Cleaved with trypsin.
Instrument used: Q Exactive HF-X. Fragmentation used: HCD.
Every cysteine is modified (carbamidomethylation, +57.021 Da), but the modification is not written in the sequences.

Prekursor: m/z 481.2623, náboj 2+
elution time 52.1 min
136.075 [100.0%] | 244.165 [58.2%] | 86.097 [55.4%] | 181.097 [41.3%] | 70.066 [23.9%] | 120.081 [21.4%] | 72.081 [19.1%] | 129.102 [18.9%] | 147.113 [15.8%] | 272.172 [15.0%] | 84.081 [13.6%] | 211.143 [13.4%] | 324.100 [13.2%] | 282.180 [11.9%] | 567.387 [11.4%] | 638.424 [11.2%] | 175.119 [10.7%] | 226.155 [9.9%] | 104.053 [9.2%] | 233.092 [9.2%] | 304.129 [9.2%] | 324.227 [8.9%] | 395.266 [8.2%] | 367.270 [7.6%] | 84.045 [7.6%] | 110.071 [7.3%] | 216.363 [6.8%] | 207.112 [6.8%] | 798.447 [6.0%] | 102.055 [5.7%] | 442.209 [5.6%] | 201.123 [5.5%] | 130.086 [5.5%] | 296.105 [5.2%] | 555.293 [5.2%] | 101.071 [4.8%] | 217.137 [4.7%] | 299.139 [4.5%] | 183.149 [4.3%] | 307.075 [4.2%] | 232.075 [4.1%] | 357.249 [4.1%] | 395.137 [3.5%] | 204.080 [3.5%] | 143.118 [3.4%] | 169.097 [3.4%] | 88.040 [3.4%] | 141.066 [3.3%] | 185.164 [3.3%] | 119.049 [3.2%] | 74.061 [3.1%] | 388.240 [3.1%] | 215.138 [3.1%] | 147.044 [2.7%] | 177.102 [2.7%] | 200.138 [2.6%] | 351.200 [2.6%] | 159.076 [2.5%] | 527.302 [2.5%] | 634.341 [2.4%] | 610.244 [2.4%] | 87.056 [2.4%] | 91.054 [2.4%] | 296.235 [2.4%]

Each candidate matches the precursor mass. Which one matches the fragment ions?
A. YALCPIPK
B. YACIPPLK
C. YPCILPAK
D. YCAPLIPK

Best fit: D

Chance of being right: 0.99
Peak labels:
y_1 147.113
y_2 244.165
y_3 357.249
y_5 567.387
y_6 638.424
y_7 798.447
b_2 324.100
b_3 395.137
y_1-H2O 129.102
y_1-NH3 130.086
y_2-H2O 226.155
a_2 296.105
internal AP 169.097
internal PL-CO 183.149
internal CA-CO 204.080
internal PL 211.143
internal CA 232.075
internal APL 282.180
internal PLI 324.227
internal APLI 395.266
internal CAPL 442.209
immonium P 70.066
immonium K-NH3 84.081
immonium L/I 86.097
immonium Y 136.075